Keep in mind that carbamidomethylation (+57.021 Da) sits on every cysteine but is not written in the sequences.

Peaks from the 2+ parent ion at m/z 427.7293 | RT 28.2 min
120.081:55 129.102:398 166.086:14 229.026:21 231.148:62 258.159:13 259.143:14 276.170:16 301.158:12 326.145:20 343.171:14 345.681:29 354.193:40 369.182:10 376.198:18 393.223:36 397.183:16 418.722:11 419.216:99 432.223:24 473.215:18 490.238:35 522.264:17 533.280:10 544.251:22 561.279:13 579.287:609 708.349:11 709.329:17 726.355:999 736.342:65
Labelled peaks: 726.355 -> y6, 579.287 -> y5, 419.216 -> precursor-NH3++, 120.081 -> imm F, 393.223 -> y3, 490.238 -> int. FGER, 376.198 -> y3-NH3, 709.329 -> y6-NH3, 522.264 -> y4, 276.170 -> b2, 343.171 -> int. GER, 166.086 -> y1, 259.143 -> b2-NH3, 258.159 -> b2-H2O, 561.279 -> y5-H2O, 301.158 -> b5-NH3++, 708.349 -> y6-H2O, 418.722 -> precursor-H2O++
Sequence: KFGERAF (confidence 0.99)
PTMs: none | Chemical formula: C40H59N11O10 | Calculated mass: 853.4446 Da | Intensity explained: 73% | Bond coverage: 5 of 6 | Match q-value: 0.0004 | Order not fixed by the main ion series: R5-A6

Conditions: The sample under study is from Homo sapiens. The proteins underwent Lys-N digestion. Fragmentation was carried out by HCD, with Orbitrap Eclipse as the instrument.